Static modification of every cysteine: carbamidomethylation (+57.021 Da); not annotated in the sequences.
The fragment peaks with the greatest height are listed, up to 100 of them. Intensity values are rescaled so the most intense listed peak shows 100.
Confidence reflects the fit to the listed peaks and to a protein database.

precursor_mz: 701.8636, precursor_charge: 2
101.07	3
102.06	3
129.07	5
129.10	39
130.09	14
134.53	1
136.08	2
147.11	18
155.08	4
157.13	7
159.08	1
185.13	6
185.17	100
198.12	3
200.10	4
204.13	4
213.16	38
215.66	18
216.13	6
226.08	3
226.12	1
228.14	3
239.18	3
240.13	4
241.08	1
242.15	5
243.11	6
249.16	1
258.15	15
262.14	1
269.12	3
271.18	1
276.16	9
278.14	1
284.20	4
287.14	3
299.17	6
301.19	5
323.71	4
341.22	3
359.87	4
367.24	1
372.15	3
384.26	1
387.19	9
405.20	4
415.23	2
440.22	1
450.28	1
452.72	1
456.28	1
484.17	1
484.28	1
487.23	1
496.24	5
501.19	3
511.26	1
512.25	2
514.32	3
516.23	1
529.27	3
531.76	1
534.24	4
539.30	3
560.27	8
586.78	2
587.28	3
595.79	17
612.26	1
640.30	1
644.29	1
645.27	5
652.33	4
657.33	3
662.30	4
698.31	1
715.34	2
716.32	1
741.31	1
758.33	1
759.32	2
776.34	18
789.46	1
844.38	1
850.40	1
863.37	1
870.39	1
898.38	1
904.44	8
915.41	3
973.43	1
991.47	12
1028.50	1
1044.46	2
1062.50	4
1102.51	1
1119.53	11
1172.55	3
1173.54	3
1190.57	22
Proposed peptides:
1) VIAGASKNQEEEK, almost certain, 99%
Calculated mass: 1401.7100 Da | Error: +1.9 ppm | Share of listed intensity explained: 80% | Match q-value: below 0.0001 | Organism: Mus musculus | Precursor neutral mass: 1401.713 Da
Fragment annotation:
185.17 → a2
129.10 → y1-18
213.16 → b2
1190.57 → y11
776.34 → y6
147.11 → y1
595.79 → y11^2
258.15 → y2-18
130.09 → y1-17
991.47 → y8
1119.53 → y10
387.19 → y3-18
276.16 → y2
560.27 → y10^2
904.44 → y7
157.13 → internal IA-28
216.13 → internal SK
185.13 → internal IA
243.11 → internal NQ
129.07 → internal AG
496.24 → y8^2
242.15 → internal IAG
645.27 → y5-17
534.24 → y4
200.10 → internal AGA
662.30 → y5
284.20 → b3
1062.50 → y9
652.33 → y12^2
405.20 → y3
1172.55 → y11-18
341.22 → b4
101.07 → imm(Q)
198.12 → internal SK-18
1173.54 → y11-17
287.14 → internal AGAS
372.15 → internal NQE
102.06 → imm(E)
501.19 → internal NQEE
587.28 → y11-17^2
759.32 → y6-17
586.78 → y11-18^2
487.23 → y8-18^2
452.72 → y7^2
531.76 → y9^2
644.29 → y5-18
516.23 → y4-18
758.33 → y6-18
159.08 → internal AS

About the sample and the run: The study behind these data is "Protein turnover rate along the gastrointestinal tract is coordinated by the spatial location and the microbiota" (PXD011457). The material is from Mus musculus. Experimental condition: fraction: SAX fraction pH 11. Cleavage enzyme: trypsin. Fragmentation was done with HCD.